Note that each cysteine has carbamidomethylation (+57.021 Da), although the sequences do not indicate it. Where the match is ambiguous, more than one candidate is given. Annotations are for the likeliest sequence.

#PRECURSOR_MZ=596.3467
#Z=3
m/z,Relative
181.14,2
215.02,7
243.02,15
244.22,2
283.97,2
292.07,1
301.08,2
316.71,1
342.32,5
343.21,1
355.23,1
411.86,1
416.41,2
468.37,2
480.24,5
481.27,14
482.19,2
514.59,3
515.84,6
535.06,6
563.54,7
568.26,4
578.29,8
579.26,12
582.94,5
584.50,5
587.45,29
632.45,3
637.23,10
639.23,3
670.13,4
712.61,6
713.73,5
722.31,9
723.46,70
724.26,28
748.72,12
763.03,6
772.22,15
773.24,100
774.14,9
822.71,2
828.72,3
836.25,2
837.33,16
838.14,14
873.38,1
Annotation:
y12(2+) 723.46
y13(2+) 773.24
y14(2+) 837.33
b2 243.02
b3 342.32
b10(2+) 579.26
a2 215.02
Interpretation: IEVPLYSLLEQTHLK[Label:2H(4)]
Confidence in the match: possible, 55%
Also possible: none found

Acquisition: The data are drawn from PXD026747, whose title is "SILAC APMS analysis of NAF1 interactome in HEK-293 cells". The sample originates from Homo sapiens. Sample details: strain: Flp-In T-REx 293; material: cells; time: 3 h induction. Protein cleavage by trypsin. MS used: LTQ Orbitrap Elite. Fragment m/z values are accurate only to about 0.5.